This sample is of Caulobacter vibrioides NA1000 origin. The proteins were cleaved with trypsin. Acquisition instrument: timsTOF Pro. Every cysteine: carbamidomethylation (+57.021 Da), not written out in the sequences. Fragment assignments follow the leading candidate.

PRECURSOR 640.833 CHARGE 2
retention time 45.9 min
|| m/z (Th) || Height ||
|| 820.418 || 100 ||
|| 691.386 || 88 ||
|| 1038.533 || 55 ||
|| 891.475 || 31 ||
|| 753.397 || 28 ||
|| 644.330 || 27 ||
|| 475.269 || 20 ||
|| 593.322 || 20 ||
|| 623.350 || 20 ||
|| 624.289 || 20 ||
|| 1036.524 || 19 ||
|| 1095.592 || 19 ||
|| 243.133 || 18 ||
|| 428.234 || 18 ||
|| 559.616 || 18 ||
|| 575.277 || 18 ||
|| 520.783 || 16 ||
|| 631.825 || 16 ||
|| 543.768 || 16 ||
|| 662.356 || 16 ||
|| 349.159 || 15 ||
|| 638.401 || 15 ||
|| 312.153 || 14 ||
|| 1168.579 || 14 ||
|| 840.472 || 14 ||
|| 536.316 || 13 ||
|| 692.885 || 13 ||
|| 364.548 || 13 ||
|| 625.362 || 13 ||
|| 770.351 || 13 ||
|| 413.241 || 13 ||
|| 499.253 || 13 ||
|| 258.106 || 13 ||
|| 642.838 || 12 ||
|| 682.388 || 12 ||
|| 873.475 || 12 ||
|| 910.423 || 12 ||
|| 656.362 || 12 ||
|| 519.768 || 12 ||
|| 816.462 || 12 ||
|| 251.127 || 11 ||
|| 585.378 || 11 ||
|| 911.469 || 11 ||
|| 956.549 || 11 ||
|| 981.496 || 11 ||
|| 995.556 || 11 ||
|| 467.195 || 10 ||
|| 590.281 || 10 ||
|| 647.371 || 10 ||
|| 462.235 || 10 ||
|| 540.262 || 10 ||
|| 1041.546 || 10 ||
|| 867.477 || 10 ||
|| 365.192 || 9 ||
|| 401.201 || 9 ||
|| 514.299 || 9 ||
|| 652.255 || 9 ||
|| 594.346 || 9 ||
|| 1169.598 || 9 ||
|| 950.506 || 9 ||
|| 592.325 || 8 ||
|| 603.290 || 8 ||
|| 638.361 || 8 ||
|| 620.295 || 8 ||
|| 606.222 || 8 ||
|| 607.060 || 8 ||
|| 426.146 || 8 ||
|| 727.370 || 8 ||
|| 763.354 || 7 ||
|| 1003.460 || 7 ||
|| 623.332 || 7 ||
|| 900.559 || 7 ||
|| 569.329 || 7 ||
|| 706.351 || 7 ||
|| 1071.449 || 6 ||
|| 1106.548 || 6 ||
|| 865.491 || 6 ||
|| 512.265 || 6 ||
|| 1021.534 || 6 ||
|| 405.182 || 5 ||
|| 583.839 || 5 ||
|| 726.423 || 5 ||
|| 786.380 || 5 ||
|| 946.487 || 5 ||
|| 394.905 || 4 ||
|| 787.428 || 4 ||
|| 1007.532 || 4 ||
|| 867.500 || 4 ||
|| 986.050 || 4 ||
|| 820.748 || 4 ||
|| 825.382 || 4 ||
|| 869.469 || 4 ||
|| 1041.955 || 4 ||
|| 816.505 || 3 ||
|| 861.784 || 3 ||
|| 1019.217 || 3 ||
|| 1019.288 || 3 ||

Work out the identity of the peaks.
365.19 is y2 +W[Trp->Kynurenin]R, 691.39 is y5 +VNL, 1038.53 is y8 +FAE, 519.77 is y8++, 243.13 is b2 +LE, 590.28 is b5 +FAE, 1106.55 is b9, 631.83 is precursor-H2O++

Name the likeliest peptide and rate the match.
1. LEFAEVNLW[Trp->Kynurenin]R [probable]

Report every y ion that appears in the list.
y2, y5 and y8.

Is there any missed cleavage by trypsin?
There are none.